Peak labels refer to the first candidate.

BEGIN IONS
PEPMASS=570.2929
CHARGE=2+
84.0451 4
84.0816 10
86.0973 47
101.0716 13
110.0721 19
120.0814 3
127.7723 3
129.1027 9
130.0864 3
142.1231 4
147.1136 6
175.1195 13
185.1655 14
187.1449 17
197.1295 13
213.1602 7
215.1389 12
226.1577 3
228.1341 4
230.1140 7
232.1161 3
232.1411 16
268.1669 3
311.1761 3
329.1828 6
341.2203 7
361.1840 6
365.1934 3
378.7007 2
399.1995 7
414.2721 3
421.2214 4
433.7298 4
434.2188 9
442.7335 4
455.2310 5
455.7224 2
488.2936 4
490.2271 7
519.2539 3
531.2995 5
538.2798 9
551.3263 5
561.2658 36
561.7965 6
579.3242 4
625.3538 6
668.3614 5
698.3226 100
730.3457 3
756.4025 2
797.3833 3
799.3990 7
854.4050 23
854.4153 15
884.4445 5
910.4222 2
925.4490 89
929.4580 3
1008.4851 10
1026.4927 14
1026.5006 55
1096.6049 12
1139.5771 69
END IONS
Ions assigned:
y6	698.3226
y9	925.4490
parent	1139.5771
Imm-L/I	86.0973
y5	561.2658
Imm-H	110.0721
a2	187.1449
y2	232.1411
y8	854.4153
y10	1026.4927
y1	175.1195
b2-18	197.1295
b2	215.1389
y10-18	1008.4851
y4	490.2271
internal TAG	230.1140
y7^2+	399.1995
internal TAGV	329.1828
y3	361.1840
b6	579.3242
Imm-E-18	84.0451
internal AGV	228.1341
internal AGVH	365.1934
y7	797.3833
b3-18	268.1669
Likeliest peptide: ITAGVHAEEGR (confidence 99%)
Mods: none
Formula: C47H78N16O17
Theoretical neutral mass: 1138.5731 Da
Precursor error: -1.6 ppm
Explained intensity: 65%
Bond coverage: 10 of 10
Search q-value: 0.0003

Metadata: Organism(s): Enterobacter cloacae. Sample details: strain: ATCC 23355; material: cell lysate; extract: streptavidin enrichment of click-labelled proteins. Proteolytic enzyme: trypsin. The instrument used was Q Exactive Plus. Fragment m/z values are singly charged equivalents where a charge could be assigned, and as recorded otherwise.